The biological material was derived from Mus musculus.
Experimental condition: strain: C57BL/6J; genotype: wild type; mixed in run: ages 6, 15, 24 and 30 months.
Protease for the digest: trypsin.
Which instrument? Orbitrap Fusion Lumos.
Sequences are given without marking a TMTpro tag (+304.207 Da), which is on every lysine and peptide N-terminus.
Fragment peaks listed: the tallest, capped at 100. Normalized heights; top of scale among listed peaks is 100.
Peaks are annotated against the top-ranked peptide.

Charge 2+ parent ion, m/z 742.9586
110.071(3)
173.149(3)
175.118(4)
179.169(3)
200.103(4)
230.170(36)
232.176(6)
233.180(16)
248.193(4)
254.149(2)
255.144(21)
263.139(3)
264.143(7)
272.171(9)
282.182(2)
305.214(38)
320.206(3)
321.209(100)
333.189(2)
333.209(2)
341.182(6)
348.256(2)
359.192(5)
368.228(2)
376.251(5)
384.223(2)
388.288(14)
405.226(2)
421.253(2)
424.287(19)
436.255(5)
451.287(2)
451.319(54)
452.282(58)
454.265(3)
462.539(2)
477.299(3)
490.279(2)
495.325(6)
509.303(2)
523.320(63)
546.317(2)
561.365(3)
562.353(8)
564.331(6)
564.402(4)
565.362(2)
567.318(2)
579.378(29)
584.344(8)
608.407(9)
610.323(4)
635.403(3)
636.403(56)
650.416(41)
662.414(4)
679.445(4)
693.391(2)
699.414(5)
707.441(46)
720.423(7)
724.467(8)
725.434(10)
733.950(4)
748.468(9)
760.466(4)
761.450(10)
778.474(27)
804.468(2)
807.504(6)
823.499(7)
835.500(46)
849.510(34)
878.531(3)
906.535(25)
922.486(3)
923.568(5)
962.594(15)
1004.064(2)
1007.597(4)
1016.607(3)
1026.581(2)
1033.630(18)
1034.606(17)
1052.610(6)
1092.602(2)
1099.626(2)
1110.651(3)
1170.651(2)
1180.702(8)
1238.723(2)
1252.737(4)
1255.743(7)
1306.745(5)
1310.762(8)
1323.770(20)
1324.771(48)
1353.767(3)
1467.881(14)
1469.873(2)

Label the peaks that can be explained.
y1 (451.319), y2 (579.378), y3 (650.416), y4 (778.474), y5 (849.510), y6 (962.594), y7 (1033.630), b1 (452.282), b2 (523.320), b3 (636.403), b4 (707.441), b5 (835.500), b6 (906.535), y2-H2O (561.365), y2-NH3 (562.353), y4-H2O (760.466), y4-NH3 (761.450), y7-NH3 (1016.607), a1 (424.287), a2 (495.325), a3 (608.407), a4 (679.445), a5 (807.504), precursor-H2O 2+ (733.950), int. AQ (200.103), int. ALAQ (384.223), intact tag (305.214)

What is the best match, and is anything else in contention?
FALAQAQK
Confidence: confident
Competing matches: none found

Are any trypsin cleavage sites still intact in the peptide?
No missed sites.